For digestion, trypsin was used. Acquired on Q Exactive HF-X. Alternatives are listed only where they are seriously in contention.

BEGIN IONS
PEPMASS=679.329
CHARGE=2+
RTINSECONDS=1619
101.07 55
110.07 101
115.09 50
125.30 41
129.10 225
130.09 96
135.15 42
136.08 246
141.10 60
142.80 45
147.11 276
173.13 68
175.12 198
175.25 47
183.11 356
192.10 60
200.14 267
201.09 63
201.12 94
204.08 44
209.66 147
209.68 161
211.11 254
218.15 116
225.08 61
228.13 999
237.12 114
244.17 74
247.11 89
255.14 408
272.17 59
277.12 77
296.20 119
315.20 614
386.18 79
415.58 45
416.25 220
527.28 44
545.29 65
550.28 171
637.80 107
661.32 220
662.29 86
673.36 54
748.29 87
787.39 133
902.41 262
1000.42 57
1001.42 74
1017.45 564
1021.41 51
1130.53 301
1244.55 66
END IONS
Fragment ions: 147.11: y1 +K | 218.15: y2 +A | 315.20: y3 +P | 416.25: y4 +T | 545.29: y5 +E | 673.36: y6 +Q | 787.39: y7 +N | 902.41: y8 +D | 1017.45: y9 +D | 1130.53: y10 +I | 228.13: b2 +LN | 129.10: y1-H2O | 130.09: y1-NH3 | 201.12: y2-NH3 | 527.28: y5-H2O | 1000.42: y9-NH3 | 211.11: b2-NH3 | 200.14: a2 | 101.07: imm Q
Matches:
* LNIDDNQETPAK: highly likely
Formula: C56H92N16O23 | Theoretical neutral mass: 1356.6521 Da | Share of listed intensity explained: 56% | Neutral mass: 1356.643 Da